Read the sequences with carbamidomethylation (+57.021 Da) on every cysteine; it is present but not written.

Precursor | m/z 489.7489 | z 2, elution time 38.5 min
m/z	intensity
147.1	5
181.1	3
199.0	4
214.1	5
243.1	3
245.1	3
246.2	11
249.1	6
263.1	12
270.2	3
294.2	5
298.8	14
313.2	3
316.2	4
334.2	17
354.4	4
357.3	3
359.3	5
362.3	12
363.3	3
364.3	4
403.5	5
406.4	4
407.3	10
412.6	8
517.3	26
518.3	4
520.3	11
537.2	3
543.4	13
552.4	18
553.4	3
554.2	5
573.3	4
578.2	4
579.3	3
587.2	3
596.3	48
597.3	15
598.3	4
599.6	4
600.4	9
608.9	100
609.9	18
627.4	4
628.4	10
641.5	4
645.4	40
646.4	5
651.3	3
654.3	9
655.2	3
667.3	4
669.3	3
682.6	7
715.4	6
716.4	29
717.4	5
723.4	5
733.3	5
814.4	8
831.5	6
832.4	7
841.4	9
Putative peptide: M[Oxidation]DAQSAIVK, probability 0.99
PTMs: oxidation on M1
Theoretical neutral mass: 977.4852 Da
Error: -2.0 ppm
Explained intensity: 34%
Protein: Nucleotide-gated potassium channel protein (B9G79_05725, A0A1Z3N6I6)
Residues: 1-9
Species: Bdellovibrio bacteriovorus
Peak identities: 645.4 [y6], 716.4 [y7], 517.3 [y5], 334.2 [b3], 263.1 [b2], 246.2 [y2], 628.4 [y6-NH3], 407.3 [y8-H2O 2+], 832.4 [b8], 715.4 [b7-H2O], 831.5 [y8], 359.3 [y3], 733.3 [b7], 646.4 [y6 iso1], 717.4 [y7 iso1], 147.1 [y1], 518.3 [y5 iso1], 627.4 [y6-H2O], 245.1 [b2-H2O]

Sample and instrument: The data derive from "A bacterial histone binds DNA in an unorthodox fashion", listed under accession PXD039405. Recorded for this sample: organism: Bdellovibrio bacteriovorus; material: cells; extract: sucrose gradient top fraction (soluble cytosolic proteins); method: LTQ Orbitrap Velos, CID, 120 min stepped gradient. For digestion, trypsin was used. Fragmentation used: CID. Expect fragment mass errors of up to 0.5 m/z.